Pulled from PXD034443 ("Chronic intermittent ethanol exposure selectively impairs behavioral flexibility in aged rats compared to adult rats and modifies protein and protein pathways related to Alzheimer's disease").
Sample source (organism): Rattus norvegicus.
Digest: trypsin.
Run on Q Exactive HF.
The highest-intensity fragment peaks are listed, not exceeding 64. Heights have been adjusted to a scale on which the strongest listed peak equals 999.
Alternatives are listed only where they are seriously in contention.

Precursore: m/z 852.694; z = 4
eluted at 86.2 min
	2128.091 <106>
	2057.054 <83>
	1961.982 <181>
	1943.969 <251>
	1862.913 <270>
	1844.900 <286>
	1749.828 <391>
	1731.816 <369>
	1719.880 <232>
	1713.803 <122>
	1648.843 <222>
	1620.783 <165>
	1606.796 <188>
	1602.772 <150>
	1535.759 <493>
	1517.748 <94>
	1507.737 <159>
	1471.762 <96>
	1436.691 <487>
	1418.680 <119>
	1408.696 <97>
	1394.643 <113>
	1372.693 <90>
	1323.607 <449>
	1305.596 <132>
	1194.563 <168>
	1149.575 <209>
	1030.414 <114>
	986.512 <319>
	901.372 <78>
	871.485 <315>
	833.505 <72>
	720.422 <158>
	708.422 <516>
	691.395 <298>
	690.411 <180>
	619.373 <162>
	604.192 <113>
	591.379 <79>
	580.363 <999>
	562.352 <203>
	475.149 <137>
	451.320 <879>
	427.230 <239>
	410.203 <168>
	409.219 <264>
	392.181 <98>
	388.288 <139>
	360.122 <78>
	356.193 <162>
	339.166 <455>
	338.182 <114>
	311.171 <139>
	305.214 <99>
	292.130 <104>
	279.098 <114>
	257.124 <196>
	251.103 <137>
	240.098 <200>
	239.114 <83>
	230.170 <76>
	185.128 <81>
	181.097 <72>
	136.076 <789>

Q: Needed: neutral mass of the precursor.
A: (m/z − 1.00728) × 4 = 3406.747 Da.

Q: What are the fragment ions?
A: [(451.320, "y1 +K(tmtpro)"), (580.363, "y2 +E"), (708.422, "y3 +Q"), (871.485, "y4 +Y"), (986.512, "y5 +D"), (1149.575, "y6 +Y"), (257.124, "b2 +QQ"), (356.193, "b3 +V"), (427.230, "b4 +A"), (901.372, "b8"), (1030.414, "b9 +E"), (1620.783, "b12 +TGK(tmtpro)"), (1749.828, "b13 +E"), (1862.913, "b14 +L"), (1961.982, "b15 +V"), (562.352, "y2-H2O"), (690.411, "y3-H2O"), (691.395, "y3-NH3"), (239.114, "b2-H2O"), (240.098, "b2-NH3"), (338.182, "b3-H2O"), (339.166, "b3-NH3"), (409.219, "b4-H2O"), (410.203, "b4-NH3"), (1602.772, "b12-H2O"), (1731.816, "b13-H2O"), (1844.900, "b14-H2O"), (1943.969, "b15-H2O"), (2057.054, "b16-H2O"), (2128.091, "b17-H2O"), (185.128, "internal-LA"), (251.103, "internal-YD-CO"), (279.098, "internal-YD"), (292.130, "internal-YQ"), (360.122, "internal-PM(ox)D"), (392.181, "internal-LYD"), (475.149, "internal-PM(ox)DD"), (591.379, "internal-TGK(tmtpro)"), (604.192, "internal-PM(ox)DDE"), (619.373, "internal-GK(tmtpro)E"), (720.422, "internal-ETGK(tmtpro)"), (136.076, "immonium Y"), (305.214, "cleaved tag")]

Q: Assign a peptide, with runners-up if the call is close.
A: QQVAPM(ox)DDETGK(tmtpro)ELVLALYDYQEK(tmtpro)
Conf.: probable
Runners-up: QQVAP(ox)MDDETGK(tmtpro)ELVLALYDYQEK(tmtpro) (outside chance)

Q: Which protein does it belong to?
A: Spectrin alpha chain, non-erythrocytic 1 (Sptan1, P16086), residues 958 to 981 (other genes whose proteins hold it: 2).

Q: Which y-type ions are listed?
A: y1, y2, y3, y4, y5 and y6.